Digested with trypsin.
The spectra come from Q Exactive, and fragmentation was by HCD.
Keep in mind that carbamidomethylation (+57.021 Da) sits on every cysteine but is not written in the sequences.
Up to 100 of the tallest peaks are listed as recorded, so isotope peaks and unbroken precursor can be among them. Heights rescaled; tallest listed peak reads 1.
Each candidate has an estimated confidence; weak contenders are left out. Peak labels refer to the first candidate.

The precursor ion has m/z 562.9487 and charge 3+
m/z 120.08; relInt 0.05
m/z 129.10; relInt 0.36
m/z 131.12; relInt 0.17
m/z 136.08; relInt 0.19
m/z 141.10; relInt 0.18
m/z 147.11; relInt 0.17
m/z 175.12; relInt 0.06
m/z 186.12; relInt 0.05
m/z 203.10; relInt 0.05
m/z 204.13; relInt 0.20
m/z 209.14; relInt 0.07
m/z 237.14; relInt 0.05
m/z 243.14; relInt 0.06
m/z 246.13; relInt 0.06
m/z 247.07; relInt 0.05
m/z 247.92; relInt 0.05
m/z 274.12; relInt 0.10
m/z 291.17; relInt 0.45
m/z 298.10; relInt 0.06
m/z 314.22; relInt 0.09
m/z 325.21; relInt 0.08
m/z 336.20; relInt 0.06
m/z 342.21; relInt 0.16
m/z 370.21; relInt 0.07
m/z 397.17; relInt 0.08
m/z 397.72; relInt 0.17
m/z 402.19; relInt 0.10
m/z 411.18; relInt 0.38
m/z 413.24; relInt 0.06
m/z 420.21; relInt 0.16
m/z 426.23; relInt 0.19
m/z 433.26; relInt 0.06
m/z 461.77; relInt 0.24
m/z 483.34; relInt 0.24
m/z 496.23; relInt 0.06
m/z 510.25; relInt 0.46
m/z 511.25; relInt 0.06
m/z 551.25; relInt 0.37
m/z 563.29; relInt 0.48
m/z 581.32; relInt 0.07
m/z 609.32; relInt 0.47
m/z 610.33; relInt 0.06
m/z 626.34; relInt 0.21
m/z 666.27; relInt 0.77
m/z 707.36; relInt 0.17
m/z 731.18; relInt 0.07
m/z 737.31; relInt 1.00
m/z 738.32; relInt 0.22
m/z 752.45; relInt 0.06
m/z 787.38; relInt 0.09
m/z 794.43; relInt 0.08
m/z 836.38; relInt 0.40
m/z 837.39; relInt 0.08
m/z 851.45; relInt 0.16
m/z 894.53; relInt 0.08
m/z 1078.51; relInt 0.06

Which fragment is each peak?
m/z 147.11: y1
m/z 204.13: y2
m/z 291.17: y3
m/z 420.21: y4
m/z 551.25: y5
m/z 666.27: y6
m/z 737.31: y7
m/z 836.38: y8
m/z 1078.51: y9
m/z 707.36: y12^2+
m/z 787.38: y13^2+
m/z 274.12: b2
m/z 411.18: b3
m/z 510.25: b4
m/z 609.32: b5
m/z 851.45: b6
m/z 426.23: b6^2+
m/z 129.10: y1-H2O
m/z 186.12: y2-H2O
m/z 402.19: y4-H2O
m/z 246.13: a2
m/z 581.32: a5
m/z 209.14: internal-HV-CO
m/z 237.14: internal-HV
m/z 247.07: internal-DM
m/z 298.10: internal-CH
m/z 314.22: internal-VK[+114.0429]-CO
m/z 336.20: internal-HVV
m/z 342.21: internal-VK[+114.0429]
m/z 397.17: internal-CHV
m/z 496.23: internal-CHVV
m/z 511.25: b4 iso1
m/z 738.32: y7 iso1
m/z 837.39: y8 iso1

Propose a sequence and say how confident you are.
LCHVVK[+114.0429]VADMESGK
Chance of being right: 0.99

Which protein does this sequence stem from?
Meiosis regulator and mRNA stability factor 1 (Marf1, Q8BJ34), residues 1379 to 1392.

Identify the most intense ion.
The ion y7 gives the peak at m/z 737.31; it corresponds to the last 7 residues (ADMESGK), charge 1+.